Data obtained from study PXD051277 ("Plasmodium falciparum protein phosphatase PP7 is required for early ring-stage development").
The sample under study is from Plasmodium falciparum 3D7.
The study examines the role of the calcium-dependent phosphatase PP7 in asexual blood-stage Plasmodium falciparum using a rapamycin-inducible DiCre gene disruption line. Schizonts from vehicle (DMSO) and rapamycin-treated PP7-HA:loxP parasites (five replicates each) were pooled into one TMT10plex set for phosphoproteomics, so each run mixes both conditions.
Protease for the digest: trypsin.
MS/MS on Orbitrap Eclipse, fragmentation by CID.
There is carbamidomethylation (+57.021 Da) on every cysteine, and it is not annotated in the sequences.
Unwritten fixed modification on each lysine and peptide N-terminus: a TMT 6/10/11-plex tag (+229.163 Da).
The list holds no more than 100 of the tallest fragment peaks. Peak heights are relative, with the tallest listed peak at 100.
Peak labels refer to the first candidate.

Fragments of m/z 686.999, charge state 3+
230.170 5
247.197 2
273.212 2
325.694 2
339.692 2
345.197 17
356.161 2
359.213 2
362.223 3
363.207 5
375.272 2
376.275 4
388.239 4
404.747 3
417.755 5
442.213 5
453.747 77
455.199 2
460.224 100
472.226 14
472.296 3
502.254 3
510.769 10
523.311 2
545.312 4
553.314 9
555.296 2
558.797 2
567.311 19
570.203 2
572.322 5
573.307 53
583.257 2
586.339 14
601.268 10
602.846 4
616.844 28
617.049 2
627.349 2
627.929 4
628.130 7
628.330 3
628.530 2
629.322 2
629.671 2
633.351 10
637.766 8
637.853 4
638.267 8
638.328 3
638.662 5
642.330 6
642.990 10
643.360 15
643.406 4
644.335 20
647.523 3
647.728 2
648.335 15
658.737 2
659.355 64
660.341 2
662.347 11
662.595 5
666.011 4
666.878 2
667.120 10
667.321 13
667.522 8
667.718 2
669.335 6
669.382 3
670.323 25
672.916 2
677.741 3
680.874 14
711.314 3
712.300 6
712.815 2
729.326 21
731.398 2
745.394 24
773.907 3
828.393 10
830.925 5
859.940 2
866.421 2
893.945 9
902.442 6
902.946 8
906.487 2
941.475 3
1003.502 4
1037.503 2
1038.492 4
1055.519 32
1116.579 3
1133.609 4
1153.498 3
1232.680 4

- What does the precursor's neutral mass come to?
  The expression (m/z − 1.00728) × 3 evaluates to 2057.975 Da.

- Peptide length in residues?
  Number of residues: 15.

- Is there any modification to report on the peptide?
  Yes, the peptide carries phosphorylation on S14.

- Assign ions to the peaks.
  {"570.203": "y5", "1153.498": "y10", "339.692": "b3²⁺ +YRE", "906.487": "b5 +LD", "453.747": "b5²⁺", "510.769": "b6²⁺ +N", "1133.609": "b7 +L", "567.311": "b7²⁺", "1232.680": "b8 +V", "616.844": "b8²⁺", "680.874": "b9²⁺ +Q", "745.394": "b10²⁺ +E", "773.907": "b11²⁺ +G", "830.925": "b12²⁺ +N", "472.226": "y5-H3PO4", "601.268": "y6-H3PO4", "729.326": "y7-H3PO4", "828.393": "y8-H3PO4", "941.475": "y9-H3PO4", "1055.519": "y10-H3PO4", "1003.502": "b6-NH3", "502.254": "b6-NH3²⁺", "1116.579": "b7-NH3", "558.797": "b7-NH3²⁺", "893.945": "b14-H3PO4²⁺", "230.170": "whole tag"}

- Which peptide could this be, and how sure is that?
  {"YRELDNLVQEGNGS[+79.9663]R": "99%"}

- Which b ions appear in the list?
  b3, b5, b6, b7, b8, b9, b10, b11 and b12.